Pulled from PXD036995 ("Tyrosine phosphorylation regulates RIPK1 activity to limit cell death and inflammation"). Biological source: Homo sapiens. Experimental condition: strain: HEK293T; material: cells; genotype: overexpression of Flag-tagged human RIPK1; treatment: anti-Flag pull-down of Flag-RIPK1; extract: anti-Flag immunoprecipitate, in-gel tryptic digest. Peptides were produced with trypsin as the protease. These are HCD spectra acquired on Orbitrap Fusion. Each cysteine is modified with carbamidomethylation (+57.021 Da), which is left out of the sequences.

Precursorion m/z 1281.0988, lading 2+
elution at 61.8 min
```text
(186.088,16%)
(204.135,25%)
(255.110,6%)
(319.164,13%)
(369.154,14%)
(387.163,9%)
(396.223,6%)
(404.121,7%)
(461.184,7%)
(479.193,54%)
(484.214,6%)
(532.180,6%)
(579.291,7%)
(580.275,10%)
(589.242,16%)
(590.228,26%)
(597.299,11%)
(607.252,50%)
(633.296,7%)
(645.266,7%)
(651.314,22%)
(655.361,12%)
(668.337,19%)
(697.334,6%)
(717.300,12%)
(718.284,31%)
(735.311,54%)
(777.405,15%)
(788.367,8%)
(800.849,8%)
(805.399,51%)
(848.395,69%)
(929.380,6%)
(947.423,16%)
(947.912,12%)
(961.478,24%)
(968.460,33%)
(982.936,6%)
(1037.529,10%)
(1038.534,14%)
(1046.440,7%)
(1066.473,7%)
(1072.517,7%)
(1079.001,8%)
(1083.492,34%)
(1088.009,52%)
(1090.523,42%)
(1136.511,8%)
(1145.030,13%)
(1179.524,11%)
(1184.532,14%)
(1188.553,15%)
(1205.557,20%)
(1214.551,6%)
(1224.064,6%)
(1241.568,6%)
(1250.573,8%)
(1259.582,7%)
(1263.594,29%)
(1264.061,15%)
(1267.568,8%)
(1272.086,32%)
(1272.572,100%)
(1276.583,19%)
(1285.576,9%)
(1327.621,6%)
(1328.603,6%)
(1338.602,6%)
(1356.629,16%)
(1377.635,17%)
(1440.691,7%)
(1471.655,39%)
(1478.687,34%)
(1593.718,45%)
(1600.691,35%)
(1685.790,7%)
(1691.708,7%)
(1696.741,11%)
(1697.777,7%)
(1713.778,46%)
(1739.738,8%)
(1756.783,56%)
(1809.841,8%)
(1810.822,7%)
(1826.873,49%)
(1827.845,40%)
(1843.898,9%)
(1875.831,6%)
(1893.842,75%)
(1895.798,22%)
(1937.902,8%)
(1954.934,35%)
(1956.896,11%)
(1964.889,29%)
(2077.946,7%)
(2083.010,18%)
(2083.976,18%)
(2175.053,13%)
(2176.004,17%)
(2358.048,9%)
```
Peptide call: NASNPLAHYDTTADEILQQCDGK (0.90)
Modifications: only the fixed ones
Share of listed intensity explained: 84%
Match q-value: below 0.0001
Residues the ladder does not order: G22-K23
Identified fragments: b2 = 186.088; y2 = 204.135; b3-H2O = 255.110; y3 = 319.164; b4-H2O = 369.154; b4 = 387.163; internal NPLA = 396.223; y4-H2O = 461.184; y4 = 479.193; b5 = 484.214; internal QQCD = 532.180; b6-H2O = 579.291; b6-NH3 = 580.275; y5-H2O = 589.242; y5-NH3 = 590.228; b6 = 597.299; y5 = 607.252; b7-NH3 = 651.314; b7 = 668.337; internal PLAHYD = 697.334; y6-H2O = 717.300; y6-NH3 = 718.284; y6 = 735.311; a8 = 777.405; b8-NH3 = 788.367; b15++ = 800.849; b8 = 805.399; y7 = 848.395; y16++ = 947.423; y8 = 961.478; b9 = 968.460; y17++ = 982.936; b10-NH3 = 1066.473; y9-H2O = 1072.517; y19-H2O++ = 1079.001; b10 = 1083.492; y19++ = 1088.009; y9 = 1090.523; y20-NH3++ = 1136.511; y20++ = 1145.030; b21++ = 1179.524; b11 = 1184.532; y21++ = 1188.553; y10 = 1205.557; y22++ = 1224.064; y11-NH3 = 1259.582; b12-H2O = 1267.568; p-H2O++ = 1272.086; p-NH3++ = 1272.572; y11 = 1276.583; b12 = 1285.576; b13-H2O = 1338.602; b13 = 1356.629; y12 = 1377.635; b14 = 1471.655; y13 = 1478.687; y14 = 1593.718; b15 = 1600.691; a16 = 1685.790; b16-NH3 = 1696.741; b16 = 1713.778; y15-NH3 = 1739.738; y15 = 1756.783; b17-NH3 = 1809.841; b17 = 1826.873; y16-H2O = 1875.831; y16 = 1893.842; b18-NH3 = 1937.902; b18 = 1954.934; y17 = 1964.889; y18 = 2077.946; b19 = 2083.010; b21 = 2358.048